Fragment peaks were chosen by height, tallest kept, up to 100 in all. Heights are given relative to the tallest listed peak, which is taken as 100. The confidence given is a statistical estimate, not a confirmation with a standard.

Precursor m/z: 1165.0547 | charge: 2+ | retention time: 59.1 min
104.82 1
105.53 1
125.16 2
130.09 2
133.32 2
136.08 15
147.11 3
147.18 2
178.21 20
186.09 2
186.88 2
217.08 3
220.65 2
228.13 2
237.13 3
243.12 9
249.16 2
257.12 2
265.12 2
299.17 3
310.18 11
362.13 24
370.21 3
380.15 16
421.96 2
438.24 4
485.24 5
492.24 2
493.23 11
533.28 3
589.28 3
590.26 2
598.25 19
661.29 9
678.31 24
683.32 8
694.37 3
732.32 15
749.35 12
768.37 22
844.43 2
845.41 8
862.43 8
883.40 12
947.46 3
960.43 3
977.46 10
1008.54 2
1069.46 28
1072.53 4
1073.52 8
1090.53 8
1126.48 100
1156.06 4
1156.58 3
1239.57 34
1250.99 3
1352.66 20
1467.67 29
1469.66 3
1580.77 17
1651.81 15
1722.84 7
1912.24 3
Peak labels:
m/z 1126.48: y10
m/z 1239.57: y11
m/z 1467.67: y13
m/z 1069.46: y9
m/z 678.31: b6
m/z 362.13: b3-H2O
m/z 768.37: y6
m/z 1352.66: y12
m/z 1580.77: y14
m/z 380.15: b3
m/z 732.32: b7-NH3
m/z 1651.81: y15
m/z 136.08: imm. Y
m/z 883.40: y7
m/z 749.35: b7
m/z 310.18: y2
m/z 493.23: b4
m/z 977.46: b9
m/z 661.29: b6-NH3
m/z 862.43: b8
m/z 1073.52: b10-NH3
m/z 845.41: b8-NH3
m/z 1090.53: b10
m/z 1722.84: y16
m/z 1072.53: b10-H2O
m/z 1156.06: parent-H2O++
m/z 438.24: y3
m/z 960.43: b9-NH3
m/z 1156.58: parent-H2O++ iso1
m/z 217.08: b2
m/z 147.11: y1
m/z 299.17: internal-LNA
m/z 370.21: internal-LNAA
m/z 237.13: internal-TY-CO
m/z 492.24: internal-TYLN
m/z 844.43: b8-H2O
m/z 265.12: internal-TY
m/z 228.13: internal-LN
m/z 257.12: internal-NAA
m/z 186.09: internal-NA
m/z 130.09: y1-NH3
Likeliest peptide: DTYLNAALDLLGGEDGLC[Carbamidomethyl]QYK
Est. probability: 0.99
Other candidates: none
Calculated mass: 2328.0944 Da
Mass error: +0.2 ppm
Bond coverage: 16 of 20
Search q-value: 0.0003
Observed mass: 2328.095 Da
Cleavage: one end was not made by the enzyme
Order taken from the database: D1-T2, G13-E14, G16-C18

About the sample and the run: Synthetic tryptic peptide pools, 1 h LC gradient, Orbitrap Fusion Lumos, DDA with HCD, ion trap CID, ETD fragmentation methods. Recorded for this sample: run type: standard; material: synthetic tryptic peptide pool. Frag. method: HCD. No biological sample was used; the peptides were synthesised.